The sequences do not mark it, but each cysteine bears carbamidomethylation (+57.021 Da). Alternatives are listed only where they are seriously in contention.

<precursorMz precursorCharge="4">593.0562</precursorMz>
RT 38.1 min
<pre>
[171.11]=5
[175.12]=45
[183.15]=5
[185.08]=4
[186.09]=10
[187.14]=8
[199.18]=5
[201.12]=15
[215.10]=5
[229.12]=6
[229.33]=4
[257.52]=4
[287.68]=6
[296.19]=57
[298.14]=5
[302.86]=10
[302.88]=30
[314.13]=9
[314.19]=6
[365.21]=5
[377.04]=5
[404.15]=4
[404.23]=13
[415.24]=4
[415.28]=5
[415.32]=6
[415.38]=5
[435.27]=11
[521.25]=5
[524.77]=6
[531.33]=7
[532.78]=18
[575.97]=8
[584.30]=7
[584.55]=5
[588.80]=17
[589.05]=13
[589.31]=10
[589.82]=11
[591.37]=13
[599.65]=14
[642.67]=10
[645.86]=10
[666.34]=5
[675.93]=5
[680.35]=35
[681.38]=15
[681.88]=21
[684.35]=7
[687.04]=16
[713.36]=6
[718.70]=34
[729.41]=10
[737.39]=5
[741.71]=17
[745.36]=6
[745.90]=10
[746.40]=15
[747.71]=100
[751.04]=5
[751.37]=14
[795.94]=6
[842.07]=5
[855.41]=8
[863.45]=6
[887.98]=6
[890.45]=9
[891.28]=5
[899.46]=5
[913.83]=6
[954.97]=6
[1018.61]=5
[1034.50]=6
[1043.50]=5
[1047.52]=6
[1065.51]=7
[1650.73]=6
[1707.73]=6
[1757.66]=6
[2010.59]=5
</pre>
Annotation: no assignments
Best hit: unassigned

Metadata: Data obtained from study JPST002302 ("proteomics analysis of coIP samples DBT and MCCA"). The sample was obtained from Mus musculus. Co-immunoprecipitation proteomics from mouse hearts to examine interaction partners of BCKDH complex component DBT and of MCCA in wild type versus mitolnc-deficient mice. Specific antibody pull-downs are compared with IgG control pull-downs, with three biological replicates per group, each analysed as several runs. The proteins had been digested by trypsin. MS/MS on Q Exactive, fragmentation by HCD.